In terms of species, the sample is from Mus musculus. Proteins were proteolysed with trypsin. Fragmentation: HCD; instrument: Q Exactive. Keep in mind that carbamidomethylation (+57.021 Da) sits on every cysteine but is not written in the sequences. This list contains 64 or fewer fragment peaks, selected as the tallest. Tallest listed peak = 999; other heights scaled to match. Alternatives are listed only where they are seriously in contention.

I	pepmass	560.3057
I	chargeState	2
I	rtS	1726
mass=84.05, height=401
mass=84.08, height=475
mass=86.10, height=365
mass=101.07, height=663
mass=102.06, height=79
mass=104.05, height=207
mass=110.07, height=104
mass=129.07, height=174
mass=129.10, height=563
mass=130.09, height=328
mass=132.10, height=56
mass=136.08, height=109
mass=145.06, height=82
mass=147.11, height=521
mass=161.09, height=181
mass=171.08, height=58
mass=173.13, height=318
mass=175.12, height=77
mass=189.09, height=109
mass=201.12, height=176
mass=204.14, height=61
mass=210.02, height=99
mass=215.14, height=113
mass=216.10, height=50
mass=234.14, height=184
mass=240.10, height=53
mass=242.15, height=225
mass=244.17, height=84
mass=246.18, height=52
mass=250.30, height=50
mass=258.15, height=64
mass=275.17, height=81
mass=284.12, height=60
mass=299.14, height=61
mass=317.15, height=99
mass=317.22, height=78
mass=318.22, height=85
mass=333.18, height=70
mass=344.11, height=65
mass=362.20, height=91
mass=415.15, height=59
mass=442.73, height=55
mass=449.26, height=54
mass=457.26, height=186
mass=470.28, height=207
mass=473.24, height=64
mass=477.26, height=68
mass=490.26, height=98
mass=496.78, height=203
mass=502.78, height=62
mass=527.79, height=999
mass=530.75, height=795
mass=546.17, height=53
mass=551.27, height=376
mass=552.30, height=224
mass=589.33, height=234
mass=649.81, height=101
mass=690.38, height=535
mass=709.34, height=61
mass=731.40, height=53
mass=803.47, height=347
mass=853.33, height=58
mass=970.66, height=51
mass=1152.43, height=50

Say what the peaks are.
147.11 = y1 | 234.14 = y2 | 362.20 = y3 | 490.26 = y4 | 589.33 = y5 | 690.38 = y6 | 803.47 = y7 | 189.09 = b2 | 317.15 = b3 | 129.10 = y1-18 | 130.09 = y1-17 | 473.24 = y4-17 | 457.26 = y8-18(2+) | 171.08 = b2-18 | 299.14 = b3-18 | 161.09 = a2 | 84.05 = imm Q-17 | 84.08 = imm K-17 | 86.10 = imm L/I | 101.07 = imm Q

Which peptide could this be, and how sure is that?
TSQLTVQQSK (near certain)

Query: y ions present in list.
y1, y2, y3, y4, y5, y6 and y7.

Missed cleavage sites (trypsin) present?
None were missed.